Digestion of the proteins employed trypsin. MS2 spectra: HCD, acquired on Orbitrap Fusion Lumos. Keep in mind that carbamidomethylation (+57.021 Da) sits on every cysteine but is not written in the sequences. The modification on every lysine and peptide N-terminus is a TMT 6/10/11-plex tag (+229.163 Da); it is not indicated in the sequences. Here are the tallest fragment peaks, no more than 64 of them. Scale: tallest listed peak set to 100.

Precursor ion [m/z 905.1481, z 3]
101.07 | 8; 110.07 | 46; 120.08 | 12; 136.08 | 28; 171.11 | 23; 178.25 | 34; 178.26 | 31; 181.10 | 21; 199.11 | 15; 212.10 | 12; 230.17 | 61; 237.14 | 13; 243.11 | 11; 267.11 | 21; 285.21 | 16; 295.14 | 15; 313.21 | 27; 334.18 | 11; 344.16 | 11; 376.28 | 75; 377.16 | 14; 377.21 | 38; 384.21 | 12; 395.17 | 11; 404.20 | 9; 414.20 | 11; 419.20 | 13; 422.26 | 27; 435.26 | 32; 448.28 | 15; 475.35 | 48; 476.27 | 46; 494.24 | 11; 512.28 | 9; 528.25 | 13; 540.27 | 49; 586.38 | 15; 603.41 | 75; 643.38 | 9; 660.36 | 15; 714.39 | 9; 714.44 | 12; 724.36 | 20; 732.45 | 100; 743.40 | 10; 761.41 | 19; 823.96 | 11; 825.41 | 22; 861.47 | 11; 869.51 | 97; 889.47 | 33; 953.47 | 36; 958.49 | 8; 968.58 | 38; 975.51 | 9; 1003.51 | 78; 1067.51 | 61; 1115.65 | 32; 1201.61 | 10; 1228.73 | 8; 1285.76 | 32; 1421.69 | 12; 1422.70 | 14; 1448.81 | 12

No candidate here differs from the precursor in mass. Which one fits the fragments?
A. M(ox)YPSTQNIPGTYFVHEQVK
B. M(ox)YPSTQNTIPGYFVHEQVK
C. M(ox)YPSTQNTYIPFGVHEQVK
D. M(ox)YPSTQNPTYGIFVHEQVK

D, that is, M(ox)YPSTQNPTYGIFVHEQVK. Number of matched b and y ions: 15 for A, 15 for B, 14 for C and 19 for D.

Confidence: very strong
Matched peaks: 101.07 (imm. Q); 110.07 (imm. H); 120.08 (imm. F); 136.08 (imm. Y); 171.11 (GI internal); 181.10 (PT-H2O internal); 199.11 (PT internal); 212.10 (NP internal); 230.17 (cleaved tag); 237.14 (VH internal); 243.11 (QN internal); 267.11 (HE internal); 334.18 (YGI internal); 376.28 (y1); 377.16 (HEQ-H2O internal); 377.21 (b1); 384.21 (FVH internal); 395.17 (HEQ internal); 414.20 (PSTQ internal); 419.20 (PTYG internal); 435.26 (y5^2); 475.35 (y2); 476.27 (b2-CH4SO); 494.24 (VHEQ internal); 512.28 (a2); 528.25 (PSTQN internal); 540.27 (b2); 586.38 (y3-NH3); 603.41 (y3); 643.38 (y9^2); 660.36 (b4-CH4SO); 714.44 (y4-H2O); 724.36 (b4); 732.45 (y4); 761.41 (b5-CH4SO); 823.96 (y12^2); 825.41 (b5); 869.51 (y5); 889.47 (b6-CH4SO); 953.47 (b6); 968.58 (y6); 1003.51 (b7-CH4SO); 1067.51 (b7); 1115.65 (y7); 1201.61 (b9-CH4SO); 1228.73 (y8); 1285.76 (y9); 1421.69 (b11-CH4SO); 1422.70 (b11-CH4SO isotope); 1448.81 (y10)